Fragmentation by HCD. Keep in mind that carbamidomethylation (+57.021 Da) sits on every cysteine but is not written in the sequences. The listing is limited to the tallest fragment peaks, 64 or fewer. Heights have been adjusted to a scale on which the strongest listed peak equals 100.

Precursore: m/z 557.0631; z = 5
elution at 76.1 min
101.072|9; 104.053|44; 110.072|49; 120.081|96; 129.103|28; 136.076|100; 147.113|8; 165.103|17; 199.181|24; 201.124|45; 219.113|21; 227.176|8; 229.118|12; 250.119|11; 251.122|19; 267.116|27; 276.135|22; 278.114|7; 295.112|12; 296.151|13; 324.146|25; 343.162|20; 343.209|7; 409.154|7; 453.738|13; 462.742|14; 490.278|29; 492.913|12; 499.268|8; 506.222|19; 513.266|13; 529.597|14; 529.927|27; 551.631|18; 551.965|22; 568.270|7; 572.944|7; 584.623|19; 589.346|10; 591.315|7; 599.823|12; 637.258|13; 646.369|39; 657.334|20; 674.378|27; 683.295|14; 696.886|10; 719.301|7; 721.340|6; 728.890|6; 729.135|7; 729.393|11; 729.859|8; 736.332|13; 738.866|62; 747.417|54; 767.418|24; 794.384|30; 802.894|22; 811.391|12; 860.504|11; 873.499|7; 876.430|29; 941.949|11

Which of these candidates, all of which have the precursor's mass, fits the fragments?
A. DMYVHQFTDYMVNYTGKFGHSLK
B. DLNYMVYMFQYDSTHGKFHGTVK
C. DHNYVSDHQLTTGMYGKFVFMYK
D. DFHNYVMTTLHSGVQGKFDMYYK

It is B, DLNYMVYMFQYDSTHGKFHGTVK.

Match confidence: very strong, 99%
Marked peaks:
| m/z | ion |
|---|---|
| 147.113 | y1 |
| 873.499 | y8 |
| 599.823 | y11(2+) |
| 657.334 | y12(2+) |
| 738.866 | y13(2+) |
| 492.913 | y13(3+) |
| 802.894 | y14(2+) |
| 876.430 | y15(2+) |
| 584.623 | y15(3+) |
| 941.949 | y16(2+) |
| 229.118 | b2 |
| 343.162 | b3 |
| 506.222 | b4 |
| 736.332 | b6 |
| 129.103 | y1-H2O |
| 729.859 | y13-H2O(2+) |
| 794.384 | y14-NH3(2+) |
| 719.301 | b6-NH3 |
| 201.124 | a2 |
| 250.119 | internal NY-CO |
| 267.116 | internal YM-CO |
| 276.135 | internal FQ |
| 278.114 | internal NY |
| 295.112 | internal YM |
| 409.154 | internal NYM |
| 101.072 | Imm-Q |
| 104.053 | Imm-M |
| 110.072 | Imm-H |
| 120.081 | Imm-F |
| 136.076 | Imm-Y |